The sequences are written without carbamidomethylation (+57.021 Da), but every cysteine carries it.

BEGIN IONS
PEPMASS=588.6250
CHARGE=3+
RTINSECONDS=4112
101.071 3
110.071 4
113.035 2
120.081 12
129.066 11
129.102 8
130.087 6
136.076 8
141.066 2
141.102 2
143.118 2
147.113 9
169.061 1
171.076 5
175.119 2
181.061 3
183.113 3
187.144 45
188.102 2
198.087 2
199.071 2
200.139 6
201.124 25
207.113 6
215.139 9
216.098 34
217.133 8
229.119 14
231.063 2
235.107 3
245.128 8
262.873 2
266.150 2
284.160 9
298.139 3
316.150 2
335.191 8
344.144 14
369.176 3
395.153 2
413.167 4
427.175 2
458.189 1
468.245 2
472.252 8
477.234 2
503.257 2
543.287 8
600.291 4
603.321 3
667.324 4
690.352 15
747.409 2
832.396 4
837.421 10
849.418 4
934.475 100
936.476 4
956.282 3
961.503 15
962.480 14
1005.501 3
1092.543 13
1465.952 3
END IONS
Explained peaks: 934.475 y8, 216.098 b2, 201.124 internal IS, 690.352 y6, 344.144 internal IDD, 229.119 internal ID, 1092.543 y10, 120.081 Imm-F, 837.421 y7, 147.113 y1, 245.128 internal PF, 335.191 y3, 217.133 internal PF-CO, 472.252 y4, 129.102 y1-H2O, 543.287 y5, 130.087 y1-NH3, 110.071 Imm-H, 600.291 internal PFFAH, 1005.501 y9, 298.139 internal DIS-H2O, 603.321 y11^2+, 183.113 internal IS-H2O, 199.071 b2-NH3, 316.150 internal DIS, 231.063 internal DD, 198.087 b2-H2O, 427.175 b4-NH3, 503.257 y9^2+, 188.102 a2, 458.189 internal NIDD
Proposed peptide: TNIDDISAPFFAHSTK
P(correct): 0.99
Modified residues: none | Chemical formula: C79H118N20O26 | Calculated mass: 1762.8526 Da | Precursor error: +0.3 ppm | Share of listed intensity explained: 64% | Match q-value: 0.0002 | Residues whose order the peaks leave open: T1-N2, I3-D5, S14-T15

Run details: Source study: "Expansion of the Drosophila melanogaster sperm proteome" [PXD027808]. The sample originates from Drosophila melanogaster. The sample: strain: w1118; material: sperm from seminal vesicles; time: 7 days old; medium: cornmeal medium. Digested with trypsin. Recorded on Q Exactive.